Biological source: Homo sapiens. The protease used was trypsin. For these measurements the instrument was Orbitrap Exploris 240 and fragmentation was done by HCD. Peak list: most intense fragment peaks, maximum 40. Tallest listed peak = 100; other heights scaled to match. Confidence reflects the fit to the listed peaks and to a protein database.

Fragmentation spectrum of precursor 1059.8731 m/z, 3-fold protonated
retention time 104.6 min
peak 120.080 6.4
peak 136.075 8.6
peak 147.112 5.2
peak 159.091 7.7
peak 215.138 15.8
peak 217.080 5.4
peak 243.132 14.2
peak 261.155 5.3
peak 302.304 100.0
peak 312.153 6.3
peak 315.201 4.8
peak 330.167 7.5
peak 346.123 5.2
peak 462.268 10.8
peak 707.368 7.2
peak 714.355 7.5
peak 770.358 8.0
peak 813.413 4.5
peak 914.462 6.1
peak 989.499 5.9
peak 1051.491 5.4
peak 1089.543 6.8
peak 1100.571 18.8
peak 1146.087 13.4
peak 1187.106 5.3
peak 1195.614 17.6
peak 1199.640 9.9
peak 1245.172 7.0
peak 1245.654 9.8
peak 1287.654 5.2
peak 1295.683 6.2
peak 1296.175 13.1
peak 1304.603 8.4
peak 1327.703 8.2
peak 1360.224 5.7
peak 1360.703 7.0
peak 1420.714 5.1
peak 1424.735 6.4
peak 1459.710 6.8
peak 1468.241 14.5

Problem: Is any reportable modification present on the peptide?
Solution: Modifications to report: none.

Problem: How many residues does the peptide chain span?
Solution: It has 30 residues.

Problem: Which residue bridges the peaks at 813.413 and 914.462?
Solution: For a gap of 101.049, the match is threonine (T), with residue mass 101.048.

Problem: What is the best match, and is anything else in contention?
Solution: LESEETVVLEAHGGQGTIQVSVTVHDFPAK 99%

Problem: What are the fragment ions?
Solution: 1100.571 [y10], 1195.614 [y23 2+], 215.138 [a2], 1468.241 [y28 2+], 243.132 [b2], 1146.087 [y22 2+], 1296.175 [y25 2+ M+1], 462.268 [y4], 1199.640 [y11], 1327.703 [y12], 770.358 [b7-H2O], 330.167 [b3], 714.355 [y6], 1245.172 [y24 2+], 1089.543 [y21 2+], 1459.710 [y28-NH3 2+], 120.080 [immonium F], 1424.735 [y27 2+], 312.153 [b3-H2O], 1295.683 [y25 2+], 914.462 [y8], 989.499 [y19 2+], 1360.224 [y26 2+], 217.080 [internal ES], 1187.106 [y23-NH3 2+], 346.123 [internal ESE], 147.112 [y1], 315.201 [y3], 813.413 [y7]